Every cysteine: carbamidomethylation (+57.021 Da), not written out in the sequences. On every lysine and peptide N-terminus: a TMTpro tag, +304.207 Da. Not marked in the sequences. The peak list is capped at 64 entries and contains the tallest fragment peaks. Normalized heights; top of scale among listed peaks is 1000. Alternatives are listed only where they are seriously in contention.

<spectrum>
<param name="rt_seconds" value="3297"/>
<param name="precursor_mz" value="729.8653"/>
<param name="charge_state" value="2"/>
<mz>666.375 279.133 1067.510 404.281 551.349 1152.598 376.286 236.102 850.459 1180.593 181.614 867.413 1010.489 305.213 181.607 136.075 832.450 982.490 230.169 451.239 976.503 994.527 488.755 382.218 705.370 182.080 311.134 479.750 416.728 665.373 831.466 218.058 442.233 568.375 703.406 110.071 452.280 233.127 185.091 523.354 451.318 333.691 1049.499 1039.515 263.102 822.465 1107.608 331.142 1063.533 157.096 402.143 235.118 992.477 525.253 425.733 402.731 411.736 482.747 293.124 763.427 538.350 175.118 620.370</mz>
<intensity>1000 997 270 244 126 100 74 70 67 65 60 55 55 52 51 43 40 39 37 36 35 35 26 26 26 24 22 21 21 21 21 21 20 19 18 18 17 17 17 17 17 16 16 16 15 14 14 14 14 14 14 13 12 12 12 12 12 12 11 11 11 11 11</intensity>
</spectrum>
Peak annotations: 182.080 [y1 +Y], 279.133 [y2 +P], 404.281 [b1 +V], 551.349 [b2 +F], 666.375 [b3 +D], 763.427 [b4 +P], 850.459 [b5 +S], 1010.489 [b6 +C], 1067.510 [b7 +G], 1180.593 [b8 +L], 832.450 [b5-H2O], 992.477 [b6-H2O], 1049.499 [b7-H2O], 376.286 [a1], 523.354 [a2], 822.465 [a5], 982.490 [a6], 1039.515 [a7], 1152.598 [a8], 157.096 [internal-PS-CO], 185.091 [internal-PS], 218.058 [internal-CG], 263.102 [internal-FD], 331.142 [internal-CGL], 402.143 [internal-PSCG], 136.075 [imm. Y], 305.213 [tag ion]
Likeliest peptide: VFDPSCGLPY (near certain)
Modifications: only the fixed ones
Elemental formula: C61[13C]7H100N12[15N]2O19S
Calculated monoisotopic mass: 1457.7185 Da
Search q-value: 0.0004
Observed mass: 1457.716 Da
Specificity: one end was not made by the enzyme

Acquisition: This one is from Homo sapiens. Urea lysis, reduction and alkylation, chloroform-methanol precipitation, LysC/trypsin digestion, TMT labelling, basic pH reversed-phase fractionation (96 concatenated to 24, 12 analysed), LC-MS/MS on Orbitrap Eclipse. The sample: material: Merkel cell carcinoma cells. The protease here was trypsin. Which instrument and fragmentation? Orbitrap Eclipse and HCD.